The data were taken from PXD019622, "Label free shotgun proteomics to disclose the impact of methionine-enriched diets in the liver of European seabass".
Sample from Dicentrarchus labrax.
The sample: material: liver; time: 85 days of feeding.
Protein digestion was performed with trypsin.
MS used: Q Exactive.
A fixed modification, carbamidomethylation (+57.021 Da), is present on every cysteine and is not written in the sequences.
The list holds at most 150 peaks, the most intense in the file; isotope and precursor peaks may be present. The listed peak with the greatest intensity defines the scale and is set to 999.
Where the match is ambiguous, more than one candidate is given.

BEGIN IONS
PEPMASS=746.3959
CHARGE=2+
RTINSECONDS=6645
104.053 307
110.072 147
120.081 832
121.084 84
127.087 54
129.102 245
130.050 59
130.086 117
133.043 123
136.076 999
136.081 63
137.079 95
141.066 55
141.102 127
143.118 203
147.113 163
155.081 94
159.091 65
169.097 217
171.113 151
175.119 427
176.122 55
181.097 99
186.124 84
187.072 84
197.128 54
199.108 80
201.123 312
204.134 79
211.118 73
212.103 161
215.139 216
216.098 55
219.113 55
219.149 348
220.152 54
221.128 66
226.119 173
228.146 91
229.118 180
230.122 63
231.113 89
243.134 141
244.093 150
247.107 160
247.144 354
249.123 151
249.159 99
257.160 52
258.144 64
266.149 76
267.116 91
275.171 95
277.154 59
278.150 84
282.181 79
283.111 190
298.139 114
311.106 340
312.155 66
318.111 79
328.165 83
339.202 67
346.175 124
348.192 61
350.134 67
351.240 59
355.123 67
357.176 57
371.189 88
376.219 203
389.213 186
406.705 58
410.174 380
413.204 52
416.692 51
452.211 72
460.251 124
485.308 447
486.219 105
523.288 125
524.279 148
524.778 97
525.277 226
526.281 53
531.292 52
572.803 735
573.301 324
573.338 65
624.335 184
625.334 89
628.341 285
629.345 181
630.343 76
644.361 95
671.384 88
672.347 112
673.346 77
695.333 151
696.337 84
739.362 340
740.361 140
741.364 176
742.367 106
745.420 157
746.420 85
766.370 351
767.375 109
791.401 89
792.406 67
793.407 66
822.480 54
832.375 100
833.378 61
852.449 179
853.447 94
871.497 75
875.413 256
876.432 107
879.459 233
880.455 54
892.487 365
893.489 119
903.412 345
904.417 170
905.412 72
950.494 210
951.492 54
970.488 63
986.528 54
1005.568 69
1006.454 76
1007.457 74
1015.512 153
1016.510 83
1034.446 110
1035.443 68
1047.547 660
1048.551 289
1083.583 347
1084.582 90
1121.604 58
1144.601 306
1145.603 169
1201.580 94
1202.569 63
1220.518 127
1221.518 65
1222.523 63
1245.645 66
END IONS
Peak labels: y1+ +R (175.119), y5+ (695.333), y6+ +A (766.370), y7+ +I (879.459), y8+ +A (950.494), y9+ +P (1047.547), y9++ (524.279), y10+ +P (1144.601), y10++ (572.803), y11+ +T (1245.645), b2+ +VF (247.144), b3+ +T (348.192), a2+ (219.149), internal PPA (266.149), internal PAI (282.181), internal FTP-H2O (328.165), internal FTP (346.175), F immonium (120.081), Y immonium (136.076), F immonium 13C (121.084), Y immonium 13C (137.079), y1+ 13C (176.122), a2+ 13C (220.152), y9++ 13C (524.778), y10++ 13C (573.301), y5+ 13C (696.337), y6+ 13C (767.375), y7+ 13C (880.455), y8+ 13C (951.492), y9+ 13C (1048.551), y10+ 13C (1145.603)
Sequence: VFTPPAIAYELDR [99%]
Molecular formula: C70H106N16O20 | Protein: Rho guanine nucleotide exchange factor (GEF) 1 (arhgef1, A0A8C4DE80) | Position in protein: 160-172 | Observed mass: 1490.777 Da | Order not fixed by the main ion series: V1-F2, Y9-D12